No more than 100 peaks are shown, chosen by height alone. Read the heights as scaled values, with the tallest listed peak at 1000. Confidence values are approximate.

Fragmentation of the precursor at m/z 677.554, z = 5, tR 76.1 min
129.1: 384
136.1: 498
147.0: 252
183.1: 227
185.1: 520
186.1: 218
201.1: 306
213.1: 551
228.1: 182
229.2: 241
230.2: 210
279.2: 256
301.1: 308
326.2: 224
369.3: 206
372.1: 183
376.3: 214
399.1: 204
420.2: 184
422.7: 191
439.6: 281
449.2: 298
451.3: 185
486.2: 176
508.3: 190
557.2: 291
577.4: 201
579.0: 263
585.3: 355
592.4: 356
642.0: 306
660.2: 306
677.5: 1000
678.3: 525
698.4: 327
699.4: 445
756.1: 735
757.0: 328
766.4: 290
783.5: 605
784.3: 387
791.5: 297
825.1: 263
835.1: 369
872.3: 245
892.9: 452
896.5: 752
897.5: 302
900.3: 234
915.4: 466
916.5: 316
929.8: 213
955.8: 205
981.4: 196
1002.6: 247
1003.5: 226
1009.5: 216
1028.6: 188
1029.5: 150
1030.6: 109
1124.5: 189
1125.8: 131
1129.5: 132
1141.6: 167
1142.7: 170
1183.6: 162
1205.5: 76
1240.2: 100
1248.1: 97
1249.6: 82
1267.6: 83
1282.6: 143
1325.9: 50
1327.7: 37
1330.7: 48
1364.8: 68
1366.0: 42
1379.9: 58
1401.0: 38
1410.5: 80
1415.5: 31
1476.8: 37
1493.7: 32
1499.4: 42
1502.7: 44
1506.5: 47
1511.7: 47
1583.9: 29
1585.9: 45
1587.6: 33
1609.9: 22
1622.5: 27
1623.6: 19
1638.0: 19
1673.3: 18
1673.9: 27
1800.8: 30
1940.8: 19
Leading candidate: ALRMLPTIIADNAGYDSADLVSQLRAAHSEGK (confident, 99%)
Explained intensity: 44%; Backbone bonds with an ion: 16 of 31; Neutral mass: 3382.734 Da
Interpreted peaks: 896.5 b8; 756.1 y14++; 783.5 b7; 185.1 b2; 136.1 imm(Y); 892.9 y17++ or b17-H2O++; 699.4 y7; 784.3 b7 13C; 129.1 y1-H2O; 835.1 y16++; 592.4 y11++; 585.3 b5; 698.4 y13++; 642.0 y12++; 897.5 b8 13C; 449.2 b8++; 791.5 y15++; 557.2 y5; 766.4 b7-NH3; 279.2 y5++; 147.0 y1; 1002.6 y19++; 1009.5 b9; 420.2 y4; 1183.6 y11; 1282.6 y12; 1493.7 y14-NH3; 1583.9 b15-NH3

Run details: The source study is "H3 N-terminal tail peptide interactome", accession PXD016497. The sample was prepared from Xenopus laevis. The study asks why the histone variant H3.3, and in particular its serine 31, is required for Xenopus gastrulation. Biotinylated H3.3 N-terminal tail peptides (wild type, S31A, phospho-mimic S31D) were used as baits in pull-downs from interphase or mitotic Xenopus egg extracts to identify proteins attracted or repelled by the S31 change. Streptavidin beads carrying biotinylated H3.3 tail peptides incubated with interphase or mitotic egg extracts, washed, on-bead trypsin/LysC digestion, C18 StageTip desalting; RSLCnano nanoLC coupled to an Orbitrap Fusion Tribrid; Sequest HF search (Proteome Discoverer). Recorded for this sample: material: egg extract; extract: biotinylated H3.3 N-terminal tail peptide pull-down, streptavidin beads. Digestion was done with trypsin. Fragmentation: HCD. Expect fragment mass errors of up to 0.5 m/z.